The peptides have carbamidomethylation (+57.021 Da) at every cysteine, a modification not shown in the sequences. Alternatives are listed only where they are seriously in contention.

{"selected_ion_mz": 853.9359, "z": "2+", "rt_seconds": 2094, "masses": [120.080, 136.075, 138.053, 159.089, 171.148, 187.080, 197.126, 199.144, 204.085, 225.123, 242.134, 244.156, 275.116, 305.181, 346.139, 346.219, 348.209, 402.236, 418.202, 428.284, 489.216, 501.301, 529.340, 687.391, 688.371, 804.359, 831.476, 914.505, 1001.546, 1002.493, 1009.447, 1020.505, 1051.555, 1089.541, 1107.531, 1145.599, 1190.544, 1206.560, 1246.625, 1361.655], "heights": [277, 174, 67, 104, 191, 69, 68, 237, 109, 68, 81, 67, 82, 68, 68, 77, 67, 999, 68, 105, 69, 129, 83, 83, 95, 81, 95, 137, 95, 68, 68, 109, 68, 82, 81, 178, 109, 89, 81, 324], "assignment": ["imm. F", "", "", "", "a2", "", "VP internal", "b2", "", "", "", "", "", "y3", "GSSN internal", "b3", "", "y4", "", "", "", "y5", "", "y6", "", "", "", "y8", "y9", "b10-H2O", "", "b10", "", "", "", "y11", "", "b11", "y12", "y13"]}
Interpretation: VVFDTGSSNLWVPSAK (confident, 99%)
Chemical formula: C78H119N19O24
Mass error: -6.0 ppm
Share of listed intensity explained: 63%
Bonds covered: 10 of 15
Protein: Peptidase A1 domain-containing protein (A0A1Z5L6C8)
Position in protein: 85-100
Protein's organism: Ornithodoros moubata

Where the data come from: Derived from Ornithodoros moubata. Conditions of this sample: material: saliva; time: adult, newly moulted, 4 months old; treatment: pilocarpine-stimulated salivation. Enzyme used for proteolysis: trypsin. The instrument used was TripleTOF 6600.